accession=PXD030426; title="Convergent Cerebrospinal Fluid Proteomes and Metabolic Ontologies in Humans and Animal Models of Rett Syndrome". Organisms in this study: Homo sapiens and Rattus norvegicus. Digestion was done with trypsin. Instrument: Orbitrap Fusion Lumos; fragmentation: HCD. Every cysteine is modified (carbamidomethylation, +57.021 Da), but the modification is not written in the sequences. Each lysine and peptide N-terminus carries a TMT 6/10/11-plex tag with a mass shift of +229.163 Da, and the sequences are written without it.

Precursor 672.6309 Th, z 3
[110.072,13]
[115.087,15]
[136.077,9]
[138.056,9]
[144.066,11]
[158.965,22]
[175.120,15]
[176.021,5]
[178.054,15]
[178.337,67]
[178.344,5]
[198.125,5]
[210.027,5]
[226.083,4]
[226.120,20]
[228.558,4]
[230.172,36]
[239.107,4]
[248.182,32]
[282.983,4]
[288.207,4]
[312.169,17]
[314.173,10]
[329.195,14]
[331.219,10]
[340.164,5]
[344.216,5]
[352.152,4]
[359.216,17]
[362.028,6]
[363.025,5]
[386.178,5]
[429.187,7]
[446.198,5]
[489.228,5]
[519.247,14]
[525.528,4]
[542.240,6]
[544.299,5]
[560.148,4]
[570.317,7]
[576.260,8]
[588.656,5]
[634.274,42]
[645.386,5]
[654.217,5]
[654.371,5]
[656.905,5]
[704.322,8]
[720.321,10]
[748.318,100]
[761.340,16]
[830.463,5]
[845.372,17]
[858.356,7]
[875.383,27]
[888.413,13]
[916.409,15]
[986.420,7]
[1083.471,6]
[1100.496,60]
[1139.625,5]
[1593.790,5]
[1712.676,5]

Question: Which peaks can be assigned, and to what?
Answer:
- y1, 175.120
- y3, 329.195
- y4, 489.228
- y5, 576.260
- y7, 704.322
- y8, 761.340
- y9, 875.383
- y11, 1100.496
- b1, 359.216
- b2, 519.247
- b3, 634.274
- b4, 748.318
- b5, 845.372
- b6, 916.409
- y3-NH3, 312.169
- y9-NH3, 858.356
- y9-H2O^2, 429.187
- y10-NH3, 986.420
- y11-NH3, 1083.471
- y11-NH3^2, 542.240
- a1, 331.219
- a4, 720.321
- a6, 888.413
- internal PQ-CO, 198.125
- internal PQ, 226.120
- internal PQN, 340.164
- intact tag, 230.172

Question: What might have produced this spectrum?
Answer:
* ECDNPAPQNGGASCPGR [very high, 99%]

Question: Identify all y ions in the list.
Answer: y1, y3, y4, y5, y7, y8, y9 and y11.